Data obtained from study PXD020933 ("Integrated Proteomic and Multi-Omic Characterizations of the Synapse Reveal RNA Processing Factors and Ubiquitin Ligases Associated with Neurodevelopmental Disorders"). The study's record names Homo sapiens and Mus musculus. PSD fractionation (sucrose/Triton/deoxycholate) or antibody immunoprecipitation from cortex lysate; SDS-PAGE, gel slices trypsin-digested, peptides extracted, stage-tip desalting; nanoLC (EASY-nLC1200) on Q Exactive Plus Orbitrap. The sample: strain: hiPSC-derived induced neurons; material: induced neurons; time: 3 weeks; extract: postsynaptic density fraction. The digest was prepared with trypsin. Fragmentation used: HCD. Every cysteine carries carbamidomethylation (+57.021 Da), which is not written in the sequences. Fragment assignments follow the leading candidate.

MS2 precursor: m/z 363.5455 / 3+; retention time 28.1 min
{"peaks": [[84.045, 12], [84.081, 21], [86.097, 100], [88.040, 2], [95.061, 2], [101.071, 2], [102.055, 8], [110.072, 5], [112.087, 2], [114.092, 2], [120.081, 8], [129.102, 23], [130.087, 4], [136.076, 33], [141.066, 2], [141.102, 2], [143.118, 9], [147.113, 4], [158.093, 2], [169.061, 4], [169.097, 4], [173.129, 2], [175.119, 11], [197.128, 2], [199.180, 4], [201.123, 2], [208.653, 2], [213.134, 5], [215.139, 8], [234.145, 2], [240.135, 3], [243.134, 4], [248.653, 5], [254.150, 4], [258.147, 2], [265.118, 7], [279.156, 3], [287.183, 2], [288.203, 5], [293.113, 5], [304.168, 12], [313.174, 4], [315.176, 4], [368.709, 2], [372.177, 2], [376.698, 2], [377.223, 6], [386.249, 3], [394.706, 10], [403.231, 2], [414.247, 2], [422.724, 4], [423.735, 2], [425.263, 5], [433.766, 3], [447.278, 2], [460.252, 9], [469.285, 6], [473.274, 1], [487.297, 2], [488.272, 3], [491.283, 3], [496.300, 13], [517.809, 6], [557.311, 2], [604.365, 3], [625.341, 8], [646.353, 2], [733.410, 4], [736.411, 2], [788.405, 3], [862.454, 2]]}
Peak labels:
- 147.113: y1 +K
- 234.145: y2 +S
- 491.283: y4 +EK
- 604.365: y5 +I
- 733.410: y6 +E
- 862.454: y7 +E
- 488.272: y8++ +L
- 129.102: y1-H2O
- 130.087: y1-NH3
- 473.274: y4-H2O
- 422.724: y7-H2O++
- 199.180: a2
- 372.177: internal LEE
- 84.045: Imm-E-H2O
- 84.081: Imm-K-NH3
- 86.097: Imm-L/I
- 102.055: Imm-E
Call: ILEEIEKSK, confident
Chemical formula: C48H85N11O17
Theoretical neutral mass: 1087.6125 Da
Matched intensity: 44%
Backbone bonds with an ion: 7 of 8
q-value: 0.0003
Measured neutral mass: 1087.615 Da
Order taken from the database: E6-K7
Likely interfering peptide: EGIYEAHIR (3+), giving y1 175.119, y2 288.203, y3 425.263, y4 496.300, y5 625.341, y6 788.405